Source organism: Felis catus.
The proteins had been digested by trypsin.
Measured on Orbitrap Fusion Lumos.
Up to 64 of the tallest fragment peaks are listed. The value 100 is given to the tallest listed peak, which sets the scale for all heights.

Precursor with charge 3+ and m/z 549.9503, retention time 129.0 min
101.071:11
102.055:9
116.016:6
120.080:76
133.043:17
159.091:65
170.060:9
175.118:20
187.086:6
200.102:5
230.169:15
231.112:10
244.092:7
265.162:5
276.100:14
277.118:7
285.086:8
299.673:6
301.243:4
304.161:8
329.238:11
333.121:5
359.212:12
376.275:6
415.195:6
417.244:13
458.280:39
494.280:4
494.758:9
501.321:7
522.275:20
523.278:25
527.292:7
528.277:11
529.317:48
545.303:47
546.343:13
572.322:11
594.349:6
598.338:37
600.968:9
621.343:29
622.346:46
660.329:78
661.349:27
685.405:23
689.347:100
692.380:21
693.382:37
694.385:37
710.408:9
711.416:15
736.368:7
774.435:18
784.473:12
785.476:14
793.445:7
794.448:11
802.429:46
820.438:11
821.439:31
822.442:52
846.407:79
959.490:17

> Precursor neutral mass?
The calculation (m/z − 1.00728) × 3 returns 1646.829 Da.

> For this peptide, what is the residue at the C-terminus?
The residue is arginine (R).

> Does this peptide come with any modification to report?
Yes: a TMT 6/10/11-plex tag on the N-terminus and carbamidomethylation on C4.

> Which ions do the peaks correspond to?
y1 +R	175.118
y2 +E	304.161
y3 +L	417.244
y4 +Q	545.303
y5 +D	660.329
y6 +W	846.407
y7 +L	959.490
b1 +[+229.1629]-V	329.238
b2 +E	458.280
b3 +A	529.317
b4 +C[+57.0215]	689.347
b5 +L	802.429
y4-18	527.292
y4-17	528.277
y6-17^2+	415.195
a1	301.243
a3	501.321
a4	661.349
a5	774.435
int. DQ	244.092
imm(Q)	101.071
imm(E)	102.055
imm(C(cam))	133.043
imm(W)	159.091
cleaved tag	230.169

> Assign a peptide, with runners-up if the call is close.
[+229.1629]-VEAC[+57.0215]LWDQLER
Posterior probability: 99%

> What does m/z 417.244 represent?
At m/z 417.244: y3, corresponding to the last 3 residues (LER), charge 1+.

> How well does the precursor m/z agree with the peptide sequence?
The theoretical value, m/z 549.9503, yields a relative error of +0.1 ppm.

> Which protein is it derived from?
Gamma-interferon-inducible lysosomal thiol reductase (IFI30, A0ABI8AEH2), residues 127 to 137.